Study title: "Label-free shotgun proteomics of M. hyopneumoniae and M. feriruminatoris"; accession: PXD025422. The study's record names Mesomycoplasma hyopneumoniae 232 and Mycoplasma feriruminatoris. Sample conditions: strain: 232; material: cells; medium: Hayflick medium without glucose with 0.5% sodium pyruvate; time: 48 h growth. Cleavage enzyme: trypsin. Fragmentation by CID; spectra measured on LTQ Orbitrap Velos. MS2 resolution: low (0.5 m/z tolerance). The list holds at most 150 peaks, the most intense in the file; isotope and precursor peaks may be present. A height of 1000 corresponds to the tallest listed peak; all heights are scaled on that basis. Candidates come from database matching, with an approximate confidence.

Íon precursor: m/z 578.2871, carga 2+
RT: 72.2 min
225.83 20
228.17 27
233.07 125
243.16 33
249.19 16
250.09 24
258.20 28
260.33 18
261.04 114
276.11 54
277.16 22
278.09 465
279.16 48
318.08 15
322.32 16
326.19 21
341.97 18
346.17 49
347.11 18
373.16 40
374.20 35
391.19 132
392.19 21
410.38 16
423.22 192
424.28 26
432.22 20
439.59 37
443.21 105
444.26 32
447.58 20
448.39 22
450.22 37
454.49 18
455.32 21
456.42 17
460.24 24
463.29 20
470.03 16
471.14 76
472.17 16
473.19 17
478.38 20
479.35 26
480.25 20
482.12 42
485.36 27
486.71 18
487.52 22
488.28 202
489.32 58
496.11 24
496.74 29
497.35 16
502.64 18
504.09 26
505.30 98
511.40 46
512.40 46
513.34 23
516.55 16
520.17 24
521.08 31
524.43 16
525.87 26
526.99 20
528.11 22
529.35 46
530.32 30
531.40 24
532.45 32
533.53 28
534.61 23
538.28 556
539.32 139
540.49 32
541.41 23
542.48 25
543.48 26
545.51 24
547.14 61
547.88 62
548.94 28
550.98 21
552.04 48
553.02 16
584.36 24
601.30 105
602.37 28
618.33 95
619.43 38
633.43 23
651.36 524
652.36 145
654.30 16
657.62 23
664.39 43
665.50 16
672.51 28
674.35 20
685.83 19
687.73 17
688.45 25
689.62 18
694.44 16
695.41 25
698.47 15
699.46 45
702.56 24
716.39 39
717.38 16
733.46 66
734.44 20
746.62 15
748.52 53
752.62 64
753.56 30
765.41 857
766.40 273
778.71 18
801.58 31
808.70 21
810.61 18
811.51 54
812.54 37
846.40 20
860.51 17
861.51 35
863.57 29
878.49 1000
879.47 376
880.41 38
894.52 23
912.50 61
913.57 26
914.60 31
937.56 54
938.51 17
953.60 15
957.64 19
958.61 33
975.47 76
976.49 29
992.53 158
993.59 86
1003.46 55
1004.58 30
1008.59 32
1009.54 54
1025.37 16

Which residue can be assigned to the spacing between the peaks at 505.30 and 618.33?
Observed 113.03, residue mass 113.08, matched to leucine or isoleucine (L/I).

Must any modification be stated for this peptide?
None to report.

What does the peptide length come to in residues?
Residues: 9.

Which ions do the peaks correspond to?
y2 = 276.11 | y3 = 423.22 | y4 = 538.28 | y5 = 651.36 | y6 = 765.41 | y7 = 878.49 | y8 = 992.53 | b2 = 278.09 | b3 = 391.19 | b4 = 505.30 | b5 = 618.33 | b6 = 733.46 | b8 = 1009.54 | y2-H2O = 258.20 | y7-NH3 = 861.51 | y8-NH3 = 975.47 | b2-NH3 = 261.04 | b4-NH3 = 488.28 | b5-NH3 = 601.30 | b6-NH3 = 716.39 | b3 13C = 392.19 | y3 13C = 424.28 | b4-NH3 13C = 489.32 | y4 13C = 539.32 | b5-NH3 13C = 602.37 | b5 13C = 619.43 | y5 13C = 652.36 | b6-NH3 13C = 717.38 | b6 13C = 734.44 | y6 13C = 766.40 | y7 13C = 879.47 | y8-NH3 13C = 976.49 | y8 13C = 993.59

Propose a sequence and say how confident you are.
YNLNIDFEK
How sure: 0.99